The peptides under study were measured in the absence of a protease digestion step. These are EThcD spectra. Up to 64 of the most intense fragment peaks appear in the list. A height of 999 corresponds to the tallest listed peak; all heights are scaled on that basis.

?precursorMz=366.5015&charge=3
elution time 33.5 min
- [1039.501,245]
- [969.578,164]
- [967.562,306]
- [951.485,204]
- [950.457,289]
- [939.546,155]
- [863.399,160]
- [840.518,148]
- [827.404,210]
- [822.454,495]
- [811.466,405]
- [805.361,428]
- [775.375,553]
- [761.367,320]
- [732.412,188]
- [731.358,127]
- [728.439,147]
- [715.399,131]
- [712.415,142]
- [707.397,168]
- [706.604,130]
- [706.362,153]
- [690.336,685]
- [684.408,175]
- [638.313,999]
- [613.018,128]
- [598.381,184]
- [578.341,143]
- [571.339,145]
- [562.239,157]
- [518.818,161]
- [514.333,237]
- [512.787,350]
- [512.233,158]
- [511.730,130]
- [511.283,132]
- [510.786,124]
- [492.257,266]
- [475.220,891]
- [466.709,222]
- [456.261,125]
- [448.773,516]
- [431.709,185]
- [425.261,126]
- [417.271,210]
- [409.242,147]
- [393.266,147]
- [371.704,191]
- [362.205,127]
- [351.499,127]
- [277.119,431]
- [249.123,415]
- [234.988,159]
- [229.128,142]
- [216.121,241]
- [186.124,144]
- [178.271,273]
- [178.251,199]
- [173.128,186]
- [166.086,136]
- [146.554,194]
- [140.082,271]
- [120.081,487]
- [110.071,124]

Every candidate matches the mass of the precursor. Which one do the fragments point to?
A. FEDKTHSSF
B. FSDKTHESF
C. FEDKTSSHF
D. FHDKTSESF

Answer: A (FEDKTHSSF). Looking at matched b, y, c and z ions, we get 11 for A, 5 for B, 9 for C and 4 for D.

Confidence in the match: firm
Fragment assignments:
638.313,c5
475.220,c8(2+)
690.336,z6
775.375,c6
120.081,imm(F)
277.119,b2
805.361,z7
249.123,a2
466.709,b8(2+)
431.709,c7(2+)
562.239,z5
706.362,y6
166.086,y1
110.071,imm(H)